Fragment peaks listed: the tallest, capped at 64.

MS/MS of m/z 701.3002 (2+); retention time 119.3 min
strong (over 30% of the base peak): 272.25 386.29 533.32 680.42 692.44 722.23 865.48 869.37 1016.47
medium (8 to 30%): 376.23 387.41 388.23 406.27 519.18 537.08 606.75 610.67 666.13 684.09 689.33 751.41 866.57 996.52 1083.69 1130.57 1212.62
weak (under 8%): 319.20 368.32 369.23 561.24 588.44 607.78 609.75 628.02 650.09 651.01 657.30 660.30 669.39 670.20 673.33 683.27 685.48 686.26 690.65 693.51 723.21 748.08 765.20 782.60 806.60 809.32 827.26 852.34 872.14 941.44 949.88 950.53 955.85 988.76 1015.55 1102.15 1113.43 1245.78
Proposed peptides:
- [Acetyl]-M[Oxidation]ESMNAFFNPR (confidence 99%)
Chemical formula: C60H88N16O19S2 | Intensity explained: 80% | Backbone bonds with an ion: 9 of 10 | Measured neutral mass: 1400.586 Da
Fragment annotation: y2+ at 272.25; b2+ at 319.20; y3-H2O+ at 368.32; y3-NH3+ at 369.23; y6++ at 376.23; y3+ at 386.29; y3+ isotope at 387.41; b3+ at 406.27; b4-H2O+ at 519.18; y4+ at 533.32; b4+ at 537.08; y10++ at 606.75; y5+ at 680.42; prec-H2O++ at 692.44; b6+ at 722.23; b6+ isotope at 723.21; y6+ at 751.41; b7-NH3+ at 852.34; y7+ at 865.48; y7+ isotope at 866.57; b7+ at 869.37; y8+ at 996.52; b8+ at 1016.47; y9+ at 1083.69; b9-NH3+ at 1113.43; b9+ at 1130.57; y10+ at 1212.62

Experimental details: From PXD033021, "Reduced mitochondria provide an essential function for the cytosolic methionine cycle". The biological source of the sample is Paratrimastix pyriformis. Sample details: material: cells; tmt channels: differential centrifugation subcellular fractions (LOPIT). Proteins were cut into peptides with trypsin. MS/MS on Orbitrap Fusion, fragmentation by CID. Fragments were measured at unit resolution, so match them within 0.5 m/z.